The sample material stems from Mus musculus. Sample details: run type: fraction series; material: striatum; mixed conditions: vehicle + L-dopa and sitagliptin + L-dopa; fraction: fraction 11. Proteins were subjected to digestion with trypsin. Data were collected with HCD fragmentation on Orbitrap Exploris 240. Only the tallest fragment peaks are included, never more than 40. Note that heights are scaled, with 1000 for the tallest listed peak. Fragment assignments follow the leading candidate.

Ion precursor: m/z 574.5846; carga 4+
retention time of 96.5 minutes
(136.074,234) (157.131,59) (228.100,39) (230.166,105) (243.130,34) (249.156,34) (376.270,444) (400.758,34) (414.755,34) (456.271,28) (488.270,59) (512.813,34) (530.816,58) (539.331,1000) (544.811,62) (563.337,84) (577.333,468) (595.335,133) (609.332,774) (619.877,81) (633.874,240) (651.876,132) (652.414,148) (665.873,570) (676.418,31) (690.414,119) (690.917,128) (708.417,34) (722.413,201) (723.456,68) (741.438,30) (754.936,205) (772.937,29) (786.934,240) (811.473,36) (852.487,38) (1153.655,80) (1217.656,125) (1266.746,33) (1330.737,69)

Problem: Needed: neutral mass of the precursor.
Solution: A neutral mass of 2294.309 Da follows from (m/z − 1.00728) × 4.

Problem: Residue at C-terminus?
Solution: K, lysine.

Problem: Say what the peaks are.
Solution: 376.270 -> y1; 539.331 -> y2; 652.414 -> y3; 852.487 -> y5; 414.755 -> b5 2+; 488.270 -> b6 2+; 544.811 -> b7 2+; 1217.656 -> b8; 609.332 -> b8 2+; 1330.737 -> b9; 665.873 -> b9 2+; 722.413 -> b10 2+; 786.934 -> b11 2+; 811.473 -> b5-NH3; 1153.655 -> b8-CH4SO; 1266.746 -> b9-CH4SO; 243.130 -> internal LE; 136.074 -> imm(Y); 230.166 -> tag ion

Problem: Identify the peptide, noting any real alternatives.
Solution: (tmt)-ITRVEM(ox)LEIIEAIYK(tmt), probability 99%